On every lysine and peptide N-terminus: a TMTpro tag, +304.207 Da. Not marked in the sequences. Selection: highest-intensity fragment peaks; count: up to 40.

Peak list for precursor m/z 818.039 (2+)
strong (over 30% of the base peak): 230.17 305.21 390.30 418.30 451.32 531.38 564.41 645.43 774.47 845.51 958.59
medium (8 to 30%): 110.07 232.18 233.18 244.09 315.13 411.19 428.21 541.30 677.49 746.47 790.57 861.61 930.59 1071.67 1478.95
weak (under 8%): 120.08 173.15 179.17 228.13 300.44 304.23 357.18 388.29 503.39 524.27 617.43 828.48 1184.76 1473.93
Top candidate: LLNEALILK
Match confidence: high, 99%
Mods: only the fixed ones | Formula: C64[13C]14H137N13[15N]4O19 | Backbone bonds with an ion: 8 of 8 | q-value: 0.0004 | Protein: Methionyl-tRNA formyltransferase, mitochondrial (MTFMT, Q96DP5) | Residues the ladder does not order: none
Identified fragments: 228.13 (internal LN); 244.09 (internal NE); 305.21 (cleaved tag); 315.13 (internal NEA); 357.18 (internal LNE); 390.30 (a(1)); 418.30 (b(1)); 428.21 (internal LNEA); 451.32 (y(1)); 503.39 (a(2)); 531.38 (b(2)); 564.41 (y(2)); 617.43 (a(3)); 645.43 (b(3)); 677.49 (y(3)); 746.47 (a(4)); 774.47 (b(4)); 790.57 (y(4)); 828.48 (b(5)-NH3); 845.51 (b(5)); 861.61 (y(5)); 930.59 (a(6)); 958.59 (b(6)); 1071.67 (b(7)); 1184.76 (b(8))

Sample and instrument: The specimen is from Homo sapiens. The proteins underwent trypsin digestion. Recorded on Q Exactive HF-X. Charge deconvolution was applied to those fragments whose charge was readable.